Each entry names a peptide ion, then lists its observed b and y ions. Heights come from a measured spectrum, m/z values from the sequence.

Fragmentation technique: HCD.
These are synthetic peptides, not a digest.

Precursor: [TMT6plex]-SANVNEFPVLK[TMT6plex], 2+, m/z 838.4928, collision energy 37
317.202,31% <b1>
376.276,64% <y1>
388.239,26% <b2>
489.360,47% <y2>
502.282,66% <b3>
588.428,7% <y3>
601.351,31% <b4>
685.481,100% <y4>
715.394,33% <b5>
832.549,26% <y5>
844.436,72% <b6>
961.592,8% <y6>
991.505,47% <b7>
1075.635,14% <y7>
1088.557,6% <b8>
1174.703,4% <y8>
1187.626,10% <b9>
1288.746,3% <y9>
1300.710,5% <b10>
1359.783,3% <y10>

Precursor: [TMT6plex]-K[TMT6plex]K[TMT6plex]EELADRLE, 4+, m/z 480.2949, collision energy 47
148.060,30% <y1>
261.145,19% <y2>
294.218,8% <b1^2>
315.567,5% <b2^3>
358.581,18% <b3^3>
401.595,69% <b4^3>
417.246,100% <y3>
439.290,20% <b5^3>
462.969,14% <b6^3>
501.311,40% <b7^3>
532.273,11% <y4>
601.889,24% <b4^2>
603.310,28% <y5>
658.431,6% <b5^2>
666.372,5% <y9^2>
716.394,29% <y6>
751.463,10% <b7^2>
845.436,18% <y7>
974.479,8% <y8>

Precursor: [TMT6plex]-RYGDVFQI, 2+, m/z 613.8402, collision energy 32
132.102,6% <y1>
260.160,10% <y2>
361.195,92% <b4^2>
386.271,4% <b1>
407.229,3% <y3>
410.729,13% <b5^2>
484.264,34% <b6^2>
548.293,100% <b7^2>
721.383,24% <b4>
820.451,13% <b5>
967.520,23% <b6>
1095.578,4% <b7>

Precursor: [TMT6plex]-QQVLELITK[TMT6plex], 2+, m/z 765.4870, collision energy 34
358.229,93% <b1>
376.276,64% <y1>
477.323,100% <y2>
486.287,88% <b2>
585.356,88% <b3>
590.407,56% <y3>
698.440,52% <b4>
703.492,62% <y4>
827.482,74% <b5>
832.534,50% <y5>
940.567,53% <b6>
945.618,50% <y6>
1044.687,25% <y7>
1053.651,31% <b7>
1154.698,12% <b8>
1172.745,23% <y8>

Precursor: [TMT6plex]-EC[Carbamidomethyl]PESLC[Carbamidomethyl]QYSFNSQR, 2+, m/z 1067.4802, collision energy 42
175.119,49% <y1>
303.178,10% <y2>
359.213,100% <b1>
390.210,13% <y3>
504.252,8% <y4>
519.243,57% <b2>
616.296,8% <b3>
651.321,8% <y5>
738.353,14% <y6>
745.339,32% <b4>
832.371,39% <b5>
901.416,11% <y7>
945.455,23% <b6>
1029.475,4% <y8>
1105.486,7% <b7>
1189.505,9% <y9>
1302.590,4% <y10>
1389.622,8% <y11>

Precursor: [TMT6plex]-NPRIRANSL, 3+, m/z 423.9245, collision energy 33
132.102,74% <y1>
219.134,58% <y2>
299.187,52% <b3^2>
344.213,100% <b1>
355.729,10% <b4^2>
433.780,10% <b5^2>
463.780,45% <y8^2>
469.298,48% <b6^2>
526.320,16% <b7^2>
560.315,19% <y5>
569.836,3% <b8^2>
673.399,29% <y6>

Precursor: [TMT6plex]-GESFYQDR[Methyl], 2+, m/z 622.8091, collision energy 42
189.135,100% <y1>
287.192,9% <b1>
304.162,6% <y2>
415.196,3% <y6^2>
416.234,22% <b2>
432.220,3% <y3>
503.266,38% <b3>
595.283,6% <y4>
650.335,49% <b4>
742.352,3% <y5>
813.398,14% <b5>
829.384,10% <y6>
941.457,5% <b6>
958.427,3% <y7>
1056.484,8% <b7>

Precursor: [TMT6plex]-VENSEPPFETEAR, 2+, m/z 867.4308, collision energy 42
175.119,72% <y1>
246.156,100% <y2>
329.239,64% <b1>
375.199,7% <y3>
458.281,42% <b2>
473.735,2% <y8^2>
476.246,32% <y4>
605.289,4% <y5>
659.356,27% <b4>
752.357,4% <y6>
788.399,52% <b5>
849.410,8% <y7>
885.452,6% <b6>
946.463,59% <y8>
1075.505,2% <y9>
1129.573,1% <b8>
1162.537,4% <y10>
1258.615,1% <b9>
1276.580,4% <y11>
1405.623,3% <y12>

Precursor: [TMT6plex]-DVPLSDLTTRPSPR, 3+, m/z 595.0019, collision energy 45
175.119,23% <y1>
228.632,1% <y4^2>
272.172,10% <y2>
306.682,2% <y5^2>
345.197,83% <b1>
357.206,3% <y6^2>
359.204,6% <y3>
407.730,2% <y7^2>
444.266,100% <b2>
456.257,43% <y4>
464.272,27% <y8^2>
521.786,1% <y9^2>
541.318,10% <b3>
565.302,2% <y10^2>
612.358,2% <y5>
621.844,2% <y11^2>
654.402,14% <b4>
670.370,12% <y12^2>
719.904,6% <y13^2>
741.434,4% <b5>
814.453,3% <y7>
856.461,28% <b6>
927.537,2% <y8>
969.545,2% <b7>
1042.564,1% <y9>
1129.596,2% <y10>
1339.733,1% <y12>

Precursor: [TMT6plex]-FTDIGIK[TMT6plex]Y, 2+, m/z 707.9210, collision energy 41
377.239,21% <b1>
478.286,10% <b2>
539.339,31% <y2>
593.313,100% <b3>
617.384,5% <b7^2>
652.423,8% <y3>
706.397,15% <b4>
709.445,28% <y4>
763.419,43% <b5>
822.529,23% <y5>
876.503,15% <b6>
937.556,5% <y6>
1038.603,9% <y7>

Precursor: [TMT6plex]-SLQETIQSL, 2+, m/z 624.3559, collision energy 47
132.102,30% <y1>
219.134,20% <y2>
317.202,55% <b1>
430.286,86% <b2>
558.345,94% <b3>
687.387,100% <b4>
788.435,36% <b5>
901.519,2% <b6>

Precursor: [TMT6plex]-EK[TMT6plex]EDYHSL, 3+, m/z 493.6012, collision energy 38
110.071,35% <immonium H>
132.102,3% <y1>
219.134,5% <y2>
356.193,2% <y3>
358.739,1% <b2^2>
423.260,2% <b3^2>
480.774,100% <b4^2>
562.305,37% <b5^2>
630.835,3% <b6^2>
960.540,1% <b4>

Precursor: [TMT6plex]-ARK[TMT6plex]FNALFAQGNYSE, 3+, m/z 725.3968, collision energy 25
148.060,18% <y1>
235.092,72% <y2>
398.156,20% <y3>
512.199,2% <y4>
538.342,3% <b5^2>
569.220,5% <y5>
573.861,5% <b6^2>
630.403,16% <b7^2>
697.279,7% <y6>
703.937,25% <b8^2>
739.456,33% <b9^2>
803.485,41% <b10^2>
831.996,20% <b11^2>
889.017,100% <b12^2>
915.384,2% <y8>
970.549,54% <b13^2>
1014.065,11% <b14^2>